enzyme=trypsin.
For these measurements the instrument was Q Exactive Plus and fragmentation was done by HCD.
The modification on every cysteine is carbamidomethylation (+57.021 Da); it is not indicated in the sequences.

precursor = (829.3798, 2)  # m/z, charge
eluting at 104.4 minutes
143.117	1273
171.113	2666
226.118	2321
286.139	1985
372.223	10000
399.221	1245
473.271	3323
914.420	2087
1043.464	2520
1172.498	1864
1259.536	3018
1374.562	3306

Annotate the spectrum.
[(372.22, "y3"), (473.27, "y4"), (914.42, "y7"), (1043.46, "y8"), (1172.50, "y9"), (1259.54, "y10"), (1374.56, "y11"), (171.11, "b2"), (399.22, "b4"), (143.12, "a2"), (226.12, "internal PQ"), (286.14, "internal GLD")]

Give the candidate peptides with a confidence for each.
- LGLDSEEDYYTPQK (confidence 99%)

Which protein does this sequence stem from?
Serine/threonine-protein kinase Nek9 (NEK9, Q8TD19), residues 512 to 525.

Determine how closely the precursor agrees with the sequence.
Expected m/z 829.3832; deviation -4.1 ppm.